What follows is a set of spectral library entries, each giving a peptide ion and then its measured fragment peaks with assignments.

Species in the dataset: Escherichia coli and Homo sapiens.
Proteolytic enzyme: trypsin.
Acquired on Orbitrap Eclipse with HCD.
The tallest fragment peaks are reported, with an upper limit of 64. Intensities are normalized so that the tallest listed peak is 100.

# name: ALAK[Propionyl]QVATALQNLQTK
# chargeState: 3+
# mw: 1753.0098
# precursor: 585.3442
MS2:
110.071;14%
120.081;15%
129.102;11% <y1-H2O>
136.076;10%
140.107;74%
147.113;10% <y1>
157.134;38% <a2>
175.119;19%
181.547;11%
185.128;22% <b2>
185.165;8%
199.181;15%
201.123;8%
215.139;9%
227.176;11%
237.135;16%
242.150;15%
243.134;13%
248.161;14% <y2>
256.166;16% <b3>
313.187;13% <ALQ internal>
320.214;8%
336.203;15%
340.187;9%
356.193;9% <LQN internal>
357.177;21%
362.711;30%
373.256;10%
376.220;12% <y3>
384.225;16% <AK[Propionyl]Q internal>
411.249;18% <b8-H2O^2+>
440.287;11% <b4>
446.767;12% <b9-H2O^2+>
489.303;13% <y4>
502.299;15%
549.233;11%
557.320;75%
568.346;21% <b5>
603.346;36% <y5>
633.339;11%
667.414;23% <b6>
690.361;100%
698.456;10%
699.459;23%
713.394;10% <y6-H2O>
714.379;27% <y6-NH3>
724.414;72%
731.404;51% <y6>
738.451;10% <b7>
795.487;9%
801.393;13%
813.545;9%
819.403;89%
821.487;17% <b8-H2O>
823.483;65%
844.488;28% <y7>
892.525;11% <b9-H2O>
910.535;9% <b9>
915.525;16% <y8>
932.486;69%
936.566;8%
943.543;12%
1016.573;17% <y9>
1031.555;14%
How sure: 0.90

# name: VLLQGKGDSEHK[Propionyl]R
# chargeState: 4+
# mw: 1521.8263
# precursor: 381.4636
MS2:
104.053;35%
110.071;38% <imm H>
112.087;11% <imm R-NH3>
120.081;27%
129.102;70%
131.118;15%
136.076;17%
140.107;10%
158.092;16% <y1-NH3>
159.113;14%
172.116;19%
175.119;100% <y1>
185.165;31% <a2>
186.124;15%
199.181;42%
217.137;39%
221.129;38%
232.112;13%
246.156;12%
248.653;12% <y3^2+>
249.124;11%
269.166;11%
285.204;12%
288.203;19%
349.692;16%
356.694;10% <y5^2+>
357.189;10% <y9^3+>
359.240;19% <y2>
365.702;23%
375.199;11%
393.867;12%
394.197;12%
401.287;22%
423.215;12%
431.572;64%
431.906;69%
442.715;17% <y7^2+>
450.247;19% <b12^3+>
456.257;28%
458.583;11%
458.734;27%
463.923;49%
464.258;53%
496.300;32% <y3>
502.318;15%
506.763;10% <y8^2+>
530.330;34%
535.274;31% <y9^2+>
537.326;65%
575.315;14%
590.298;25% <y10-H2O^2+>
590.791;42% <y10-NH3^2+>
624.324;21%
634.342;11%
638.339;14%
641.362;10%
648.315;12%
651.369;33%
659.372;17%
684.350;19%
712.374;38% <y5>
798.436;19%
827.400;13% <y6>
884.422;54% <y7>
How sure: 0.90